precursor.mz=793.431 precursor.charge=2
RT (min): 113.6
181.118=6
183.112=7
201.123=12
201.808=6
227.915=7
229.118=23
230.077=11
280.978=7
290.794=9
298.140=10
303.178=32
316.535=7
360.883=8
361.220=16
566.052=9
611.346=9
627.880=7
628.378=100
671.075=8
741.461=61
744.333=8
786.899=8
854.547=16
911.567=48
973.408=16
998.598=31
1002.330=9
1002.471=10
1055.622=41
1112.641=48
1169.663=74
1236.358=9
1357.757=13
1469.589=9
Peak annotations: 361.220 [y3 +SVR] | 628.378 [y6 +PAV] | 741.461 [y7 +L] | 854.547 [y8 +I] | 911.567 [y9 +G] | 998.598 [y10 +S] | 1055.622 [y11 +G] | 1112.641 [y12 +G] | 1169.663 [y13 +G] | 229.118 [b2 +ID] | 611.346 [y6-NH3] | 298.140 [b3-H2O] | 201.123 [a2]
Peptide: IDSTGGGSGILPAVSVR
Confidence in the match: 99%
Mods: none
Formula: C67H116N20O24
Intensity explained: 70%
Backbone bonds with an ion: 10 of 16
Protein: VWFA domain-containing protein (CT2279, Q8KA89)
Location: 36-52
Neutral mass: 1584.847 Da
Residues the ladder does not order: I1-D2, S3-T4, P12-V14, S15-R17

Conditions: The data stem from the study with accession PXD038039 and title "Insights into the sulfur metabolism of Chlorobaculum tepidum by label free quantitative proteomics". Sample origin: Chlorobaculum tepidum TLS. Experimental condition: material: whole cell lysate; time: 20 hours post incubation. The proteins underwent trypsin digestion. Fragmentation | HCD.